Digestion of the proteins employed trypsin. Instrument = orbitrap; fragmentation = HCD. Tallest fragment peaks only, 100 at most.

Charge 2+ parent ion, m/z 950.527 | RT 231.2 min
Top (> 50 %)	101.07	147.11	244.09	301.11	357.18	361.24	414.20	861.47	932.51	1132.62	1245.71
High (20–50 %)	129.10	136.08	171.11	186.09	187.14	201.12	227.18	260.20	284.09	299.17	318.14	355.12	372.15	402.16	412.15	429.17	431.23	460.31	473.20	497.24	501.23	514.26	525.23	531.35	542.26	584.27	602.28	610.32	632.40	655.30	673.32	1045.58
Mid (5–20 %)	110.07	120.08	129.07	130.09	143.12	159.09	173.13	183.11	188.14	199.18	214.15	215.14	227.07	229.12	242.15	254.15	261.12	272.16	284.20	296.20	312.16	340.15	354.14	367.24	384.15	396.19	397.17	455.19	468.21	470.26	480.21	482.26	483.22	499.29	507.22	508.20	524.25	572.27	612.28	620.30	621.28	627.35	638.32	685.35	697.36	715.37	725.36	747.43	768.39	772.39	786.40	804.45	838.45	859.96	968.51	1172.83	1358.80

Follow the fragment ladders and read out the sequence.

The precursor m/z of 950.527 at charge 2+ translates to a neutral mass of 1899.039 Da.

Start at 19.018 (water plus a proton) and follow the y series from the C-terminus:
y1 147.11: +128.09 = K
y2 260.20: +113.09 = L/I
y3 361.24: +101.04 = T
y4 460.31: +99.07 = V
y5 531.35: +71.04 = A
y6 632.40: +101.05 = T
y7 747.43: +115.03 = D
y8 804.45: +57.02 = G
y9 861.47: +57.02 = G
y10 932.51: +71.04 = A
y11 1045.58: +113.07 = L/I
y12 1132.62: +87.04 = S
y13 1245.71: +113.09 = L/I
y14 1358.80: +113.09 = L/I
Last y ion to whole peptide (MH+): 541.25 = an unresolved gap

b ions: N-terminus first, starting mass one proton (1.007):
b2 171.11: +170.10 = tentatively A + V, or G + L/I, order unknown
b3 299.17: +128.06 = Q
b4 414.20: +115.03 = D
b5 542.26: +128.06 = Q

Sequence with mass gaps: [170.10 Da]QDQLLSLAGGDTAVTLK. Read L as L or I.

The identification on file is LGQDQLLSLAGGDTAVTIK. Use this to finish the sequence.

170.10 = LG (calculated 170.106)
The peptide's calculated mass is 1899.031 Da.

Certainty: 99%
Assigned peaks:
y1 147.11
y2 260.20
y3 361.24
y4 460.31
y5 531.35
y6 632.40
y7 747.43
y8 804.45
y9 861.47
y10 932.51
y11 1045.58
y12 1132.62
y13 1245.71
y14 1358.80
b2 171.11
b3 299.17
b4 414.20
b5 542.26
y1-18 129.10
y1-17 130.09
b4-18 396.19
b4-17 397.17
b5-18 524.25
b5-17 525.23
b6-17 638.32
a2 143.12
a5 514.26
int AGG 186.09
int LAG 242.15
int SLA-18 254.15
int SLA 272.16
int GQD 301.11
int DQL 357.18
int QDQ 372.15
int GQDQ 429.17
int DQLL 470.26
immonium Q 101.07